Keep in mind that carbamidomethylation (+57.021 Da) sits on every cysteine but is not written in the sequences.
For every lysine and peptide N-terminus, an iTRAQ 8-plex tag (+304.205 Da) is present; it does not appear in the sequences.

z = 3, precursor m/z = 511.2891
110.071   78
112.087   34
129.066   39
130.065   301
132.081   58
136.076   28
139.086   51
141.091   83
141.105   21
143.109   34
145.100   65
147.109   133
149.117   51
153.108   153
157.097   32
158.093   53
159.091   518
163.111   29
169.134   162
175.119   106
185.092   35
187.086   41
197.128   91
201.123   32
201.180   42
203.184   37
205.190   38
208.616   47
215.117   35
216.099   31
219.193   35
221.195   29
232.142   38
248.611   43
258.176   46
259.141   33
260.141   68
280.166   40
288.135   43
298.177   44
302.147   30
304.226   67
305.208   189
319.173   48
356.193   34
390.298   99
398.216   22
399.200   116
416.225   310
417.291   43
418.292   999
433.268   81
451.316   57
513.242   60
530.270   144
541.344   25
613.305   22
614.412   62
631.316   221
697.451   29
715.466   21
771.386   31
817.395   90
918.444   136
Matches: {"IPVTWTNPSGR": "99%"}
Modified residues: only the fixed ones | Elemental formula: C62[13C]7H110N19[15N]O19 | Precursor error: -0.4 ppm | Cleavages seen: 9 of 10 | Observed mass: 1530.845 Da
Marked peaks: 112.087 (imm. R-NH3), 157.097 (int PS-CO), 158.093 (y1-NH3), 159.091 (imm. W), 169.134 (int PV-CO), 175.119 (y1), 185.092 (int PS), 197.128 (int PV), 201.123 (int VT), 208.616 (y4++), 215.117 (y2-NH3), 216.099 (int TN), 232.142 (y2), 260.141 (int TW-CO), 280.166 (int PVT-H2O), 288.135 (int TW), 298.177 (int PVT), 302.147 (y3-NH3), 319.173 (y3), 390.298 (a1), 398.216 (y4-H2O), 399.200 (y4-NH3), 416.225 (y4), 418.292 (b1), 513.242 (y5-NH3), 530.270 (y5), 613.305 (y6-H2O), 631.316 (y6), 697.451 (b4-H2O), 715.466 (b4), 817.395 (y7), 918.444 (y8)

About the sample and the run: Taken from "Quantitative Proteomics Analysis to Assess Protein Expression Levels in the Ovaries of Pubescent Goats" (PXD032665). Sample from Capra hircus. Recorded for this sample: strain: Anhui white goat; material: ovary; itraq mix: prepubertal and pubertal ovaries. Proteins were digested with trypsin. Measured on Q Exactive HF.